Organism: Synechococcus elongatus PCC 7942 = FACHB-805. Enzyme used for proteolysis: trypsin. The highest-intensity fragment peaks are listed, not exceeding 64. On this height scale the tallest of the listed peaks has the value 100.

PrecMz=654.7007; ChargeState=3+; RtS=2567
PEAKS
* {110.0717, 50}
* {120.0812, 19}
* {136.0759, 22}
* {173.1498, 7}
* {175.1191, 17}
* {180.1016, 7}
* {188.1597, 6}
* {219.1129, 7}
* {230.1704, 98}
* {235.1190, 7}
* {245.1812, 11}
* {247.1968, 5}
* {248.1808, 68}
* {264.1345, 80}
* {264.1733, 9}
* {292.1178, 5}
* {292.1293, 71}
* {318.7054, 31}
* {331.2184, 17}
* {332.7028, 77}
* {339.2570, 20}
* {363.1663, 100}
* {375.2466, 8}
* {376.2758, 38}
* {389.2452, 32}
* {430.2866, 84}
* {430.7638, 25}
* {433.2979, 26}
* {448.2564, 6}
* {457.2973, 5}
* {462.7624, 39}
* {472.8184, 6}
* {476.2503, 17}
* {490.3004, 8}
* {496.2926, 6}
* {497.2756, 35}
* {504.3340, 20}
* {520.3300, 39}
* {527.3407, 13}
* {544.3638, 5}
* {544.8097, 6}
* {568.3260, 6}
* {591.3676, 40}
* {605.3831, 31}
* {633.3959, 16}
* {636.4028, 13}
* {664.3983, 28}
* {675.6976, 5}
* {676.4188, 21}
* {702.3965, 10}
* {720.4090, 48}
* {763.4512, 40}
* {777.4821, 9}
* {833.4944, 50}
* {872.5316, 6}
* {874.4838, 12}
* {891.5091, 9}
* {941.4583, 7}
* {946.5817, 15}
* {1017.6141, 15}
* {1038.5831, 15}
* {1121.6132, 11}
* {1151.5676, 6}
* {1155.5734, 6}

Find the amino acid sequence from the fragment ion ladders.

Given a precursor m/z of 654.7007 and a charge of 3+, the neutral mass equals 1961.080 Da.

In the y series, reading runs from the C-terminus and begins at water plus a proton (19.018):
y1 376.2758: +357.2580 = K(+229.16)
y2 504.3340: +128.0582 = Q
y3 605.3831: +101.0491 = T
y4 676.4188: +71.0357 = A
y5 763.4512: +87.0324 = S
y6 891.5091: +128.0579 = Q
y7 1038.5831: +147.0740 = F
Remaining mass between the last y ion and MH+: 923.50 = residues not identified by this step

For the b series, read from the N-terminus and start from a proton (1.007):
b1 331.2184: +330.2111 = T with the terminal +229.16
b2 430.2866: +99.0682 = V
b3 527.3407: +97.0541 = P
b4 664.3983: +137.0576 = H
b5 777.4821: +113.0838 = L/I

Across the two ladders, b 777.4821 to the complement of y 1038.5831: 147.03 = M(+15.99)

The spectrum is assigned to [TMT6plex]-TVPHLM[Oxidation]FQSATQK[TMT6plex], calculated mass 1961.081 Da. Telling L from I takes more than these masses.

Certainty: 99%
Peak annotations: 110.0717 is H immonium, 120.0812 is F immonium, 230.1704 is whole tag, 331.2184 is b1, 332.7028 is b4++, 363.1663 is int FQS, 376.2758 is y1, 389.2452 is b5++, 430.2866 is b2, 462.7624 is b6++, 504.3340 is y2, 527.3407 is b3, 605.3831 is y3, 636.4028 is a4, 664.3983 is b4, 676.4188 is y4, 763.4512 is y5, 777.4821 is b5, 874.4838 is y6-NH3, 891.5091 is y6, 1038.5831 is y7, 1121.6132 is y8-CH4SO